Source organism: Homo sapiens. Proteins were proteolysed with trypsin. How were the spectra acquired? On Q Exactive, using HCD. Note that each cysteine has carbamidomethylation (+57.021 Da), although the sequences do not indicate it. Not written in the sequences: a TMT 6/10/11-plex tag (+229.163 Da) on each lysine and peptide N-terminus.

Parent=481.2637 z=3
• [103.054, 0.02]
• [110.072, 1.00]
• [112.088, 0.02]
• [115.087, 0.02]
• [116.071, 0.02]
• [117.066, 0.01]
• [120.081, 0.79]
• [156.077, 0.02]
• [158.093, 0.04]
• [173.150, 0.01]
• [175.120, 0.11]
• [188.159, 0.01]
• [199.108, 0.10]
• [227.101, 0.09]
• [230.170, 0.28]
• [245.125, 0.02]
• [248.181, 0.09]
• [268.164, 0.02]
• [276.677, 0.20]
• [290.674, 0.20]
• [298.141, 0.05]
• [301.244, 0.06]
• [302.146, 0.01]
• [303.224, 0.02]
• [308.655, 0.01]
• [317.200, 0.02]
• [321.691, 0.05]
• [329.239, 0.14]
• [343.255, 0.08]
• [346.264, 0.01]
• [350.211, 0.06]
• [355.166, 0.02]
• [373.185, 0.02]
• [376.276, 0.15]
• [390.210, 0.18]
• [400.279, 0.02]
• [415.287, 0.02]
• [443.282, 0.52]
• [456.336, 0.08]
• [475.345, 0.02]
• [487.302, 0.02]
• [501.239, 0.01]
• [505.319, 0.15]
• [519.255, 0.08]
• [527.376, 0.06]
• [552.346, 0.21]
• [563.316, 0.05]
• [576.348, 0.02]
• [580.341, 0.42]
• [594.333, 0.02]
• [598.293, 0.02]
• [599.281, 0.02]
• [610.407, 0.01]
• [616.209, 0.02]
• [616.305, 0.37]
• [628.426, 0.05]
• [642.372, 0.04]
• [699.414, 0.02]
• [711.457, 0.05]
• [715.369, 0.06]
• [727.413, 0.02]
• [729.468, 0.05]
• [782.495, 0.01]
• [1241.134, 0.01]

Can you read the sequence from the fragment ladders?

The precursor sits at m/z 481.2637 with charge 3+, so the neutral mass is 1440.769 Da.

y fragments, read from the C-terminus, starting with one water and one proton (19.018):
y1 175.120: +156.102 = R
y 390.210: +215.090 = a gap that could be N + T, or Q + S
y 519.255: +129.045 = E
y 616.305: +97.050 = P
y 715.369: +99.064 = V
What remains between the final y ion and the whole peptide (MH+)? 726.41 = an open gap

The b series is read from the N-terminus and starts from a proton (1.007):
b1 329.239: +328.232 = V with the terminal +229.16
b2 443.282: +114.043 = N
b3 580.341: +137.059 = H
b4 727.413: +147.072 = F

What the steps support is VNHFVPE[gap 215.090]R; they leave the rest open.

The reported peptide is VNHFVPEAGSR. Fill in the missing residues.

AGS weighs 215.091, for the gap of 215.090.
Calculated mass 1440.768 Da; observed 1440.769 Da.

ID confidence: 99%
Peak labels:
- immonium H, 110.072
- immonium R-17, 112.088
- immonium F, 120.081
- y(1)-17, 158.093
- y(1), 175.120
- int. PE-28, 199.108
- int. PE, 227.101
- intact tag, 230.170
- y(2)-17, 245.125
- b(3)^2, 290.674
- int. PEA, 298.141
- a(1), 301.244
- y(3)-17, 302.146
- y(6)^2, 308.655
- b(1), 329.239
- y(4)-17, 373.185
- y(4), 390.210
- a(2), 415.287
- b(2), 443.282
- y(5)-18, 501.239
- y(5), 519.255
- a(3), 552.346
- b(3)-17, 563.316
- b(3), 580.341
- y(6)-18, 598.293
- y(6)-17, 599.281
- y(6), 616.305
- a(4), 699.414
- y(7), 715.369
- b(4), 727.413